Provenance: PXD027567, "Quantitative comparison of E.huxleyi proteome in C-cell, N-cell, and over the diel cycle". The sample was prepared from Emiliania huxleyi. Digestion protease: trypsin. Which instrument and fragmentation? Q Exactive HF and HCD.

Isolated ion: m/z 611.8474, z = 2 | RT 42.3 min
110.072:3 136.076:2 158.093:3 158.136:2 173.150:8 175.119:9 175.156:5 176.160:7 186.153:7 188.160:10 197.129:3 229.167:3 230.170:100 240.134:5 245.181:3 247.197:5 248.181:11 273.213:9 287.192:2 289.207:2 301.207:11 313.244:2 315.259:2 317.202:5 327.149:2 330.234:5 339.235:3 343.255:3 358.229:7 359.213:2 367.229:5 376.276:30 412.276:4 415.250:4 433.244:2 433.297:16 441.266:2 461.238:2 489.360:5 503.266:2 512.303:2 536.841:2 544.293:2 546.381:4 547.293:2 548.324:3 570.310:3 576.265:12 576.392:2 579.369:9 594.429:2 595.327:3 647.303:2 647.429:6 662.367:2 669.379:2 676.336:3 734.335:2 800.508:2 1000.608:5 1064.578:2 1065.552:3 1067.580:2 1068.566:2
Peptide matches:
#1 (tmt)-AC(cam)DASLK(tmt)	99%
Calculated mass: 1221.6793 Da; Precursor error: +0.8 ppm; Intensity explained: 47%; Bond coverage: 6 of 6; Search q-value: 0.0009
Annotated peaks: 376.276: y1 +K(tmt) | 489.360: y2 +L | 576.392: y3 +S | 647.429: y4 +A | 301.207: b1 +(tmt)-A | 461.238: b2 +C(cam) | 576.265: b3 +D | 647.303: b4 +A | 734.335: b5 +S | 273.213: a1 | 433.244: a2 | 230.170: whole tag